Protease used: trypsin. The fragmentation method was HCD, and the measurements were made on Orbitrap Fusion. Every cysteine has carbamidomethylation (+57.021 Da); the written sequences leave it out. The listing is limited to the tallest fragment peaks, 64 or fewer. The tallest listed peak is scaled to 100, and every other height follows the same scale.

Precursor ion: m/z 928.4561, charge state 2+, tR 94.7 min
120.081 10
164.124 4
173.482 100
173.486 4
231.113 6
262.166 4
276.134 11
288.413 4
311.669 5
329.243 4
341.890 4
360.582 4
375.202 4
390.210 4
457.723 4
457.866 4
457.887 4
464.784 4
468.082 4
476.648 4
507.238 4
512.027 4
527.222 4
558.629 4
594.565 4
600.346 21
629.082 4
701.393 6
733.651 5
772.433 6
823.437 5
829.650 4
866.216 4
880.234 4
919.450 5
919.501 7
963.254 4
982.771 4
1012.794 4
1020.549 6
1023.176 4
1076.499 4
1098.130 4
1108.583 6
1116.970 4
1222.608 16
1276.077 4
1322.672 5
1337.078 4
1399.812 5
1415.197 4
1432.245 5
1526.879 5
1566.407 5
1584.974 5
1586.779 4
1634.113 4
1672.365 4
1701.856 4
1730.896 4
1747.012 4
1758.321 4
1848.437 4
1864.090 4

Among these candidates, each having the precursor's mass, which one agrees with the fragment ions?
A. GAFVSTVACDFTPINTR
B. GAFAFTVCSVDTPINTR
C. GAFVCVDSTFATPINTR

The answer is C, GAFVCVDSTFATPINTR. Matching the b and y ions to the spectrum gives 5 for A, 4 for B and 9 for C.

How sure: 99%
Assigned peaks:
F immonium 120.08
b3 276.13
b4 375.20
y3 390.21
y5 600.35
y6 701.39
y7 772.43
parent-H2O++ 919.45
y8 919.50
y9 1020.55
y11 1222.61